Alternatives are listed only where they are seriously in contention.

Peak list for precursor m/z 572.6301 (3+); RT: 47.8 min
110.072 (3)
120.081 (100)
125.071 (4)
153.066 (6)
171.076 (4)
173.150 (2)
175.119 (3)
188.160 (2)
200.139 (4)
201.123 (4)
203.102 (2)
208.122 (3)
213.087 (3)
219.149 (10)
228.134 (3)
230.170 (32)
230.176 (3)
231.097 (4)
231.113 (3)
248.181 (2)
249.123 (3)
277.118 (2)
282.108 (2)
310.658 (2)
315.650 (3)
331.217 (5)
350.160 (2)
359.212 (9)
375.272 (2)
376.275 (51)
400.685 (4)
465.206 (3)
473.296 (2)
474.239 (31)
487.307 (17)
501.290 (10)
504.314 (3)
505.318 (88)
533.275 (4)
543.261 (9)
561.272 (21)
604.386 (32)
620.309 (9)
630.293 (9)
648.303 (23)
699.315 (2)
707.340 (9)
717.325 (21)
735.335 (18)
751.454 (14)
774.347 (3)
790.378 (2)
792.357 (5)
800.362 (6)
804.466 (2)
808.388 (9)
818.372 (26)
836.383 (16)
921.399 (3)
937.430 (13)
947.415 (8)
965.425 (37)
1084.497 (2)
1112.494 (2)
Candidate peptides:
1) [+229.1629]-EDSSSTEFVEK[+229.1629], secure
Molecular formula: C68[13C]8H120N14[15N]2O28
Mass error: +1.0 ppm
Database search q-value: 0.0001
Source protein: Sorting nexin-2 (SNX2, O60749)
Protein positions: 224-234
Precursor neutral mass: 1714.868 Da
Residues whose order the peaks leave open: none
Fragment annotation:
376.275: y1
505.318: y2
604.386: y3
751.454: y4
359.212: b1
474.239: b2
561.272: b3
648.303: b4
735.335: b5
836.383: b6
965.425: b7
1112.494: b8
487.307: y2-18
543.261: b3-18
630.293: b4-18
717.325: b5-18
818.372: b6-18
947.415: b7-18
331.217: a1
533.275: a3
620.309: a4
707.340: a5
808.388: a6
937.430: a7
1084.497: a8
203.102: TE-28 internal
213.087: TE-18 internal
231.097: TE internal
249.123: EF-28 internal
277.118: EF internal
120.081: immonium F
230.170: cleaved tag

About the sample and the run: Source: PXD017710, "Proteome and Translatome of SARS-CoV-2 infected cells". Origin (species): Homo sapiens. Experimental condition: run type: fraction series; material: cells; fraction: 1. Peptides were produced with trypsin as the protease. Tandem mass spectra were obtained on Q Exactive HF by means of HCD fragmentation.